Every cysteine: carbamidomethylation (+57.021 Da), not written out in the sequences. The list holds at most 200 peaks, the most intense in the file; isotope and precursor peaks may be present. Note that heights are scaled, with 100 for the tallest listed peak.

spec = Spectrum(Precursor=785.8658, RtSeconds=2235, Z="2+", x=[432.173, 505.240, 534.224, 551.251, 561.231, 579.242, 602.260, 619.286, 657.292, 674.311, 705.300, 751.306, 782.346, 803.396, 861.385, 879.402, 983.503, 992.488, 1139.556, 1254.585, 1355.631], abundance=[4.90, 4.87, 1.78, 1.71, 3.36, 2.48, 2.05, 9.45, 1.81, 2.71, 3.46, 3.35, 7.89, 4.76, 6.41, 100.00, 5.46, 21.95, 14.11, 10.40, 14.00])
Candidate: TNTDFLPYNGD[Dehydrated]GFK - 85%
Mods: dehydration on D11 | Elemental formula: C72H99N17O23 | Calculated mass: 1569.7100 Da | Precursor mass error: +4.5 ppm | Bond coverage: 8 of 13 | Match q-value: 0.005 | Measured neutral mass: 1569.717 Da
Interpreted peaks:
505.24: y5
619.29: y6
782.35: y7
879.40: y8
992.49: y9
1139.56: y10
1254.59: y11
1355.63: y12
432.17: b4
579.24: b5
602.26: y6-NH3
861.39: y8-H2O
561.23: b5-H2O
674.31: b6-H2O
551.25: a5

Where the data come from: Taxonomy: Arabidopsis thaliana. Proteins were proteolysed with trypsin. What were the spectra measured on? Q Exactive.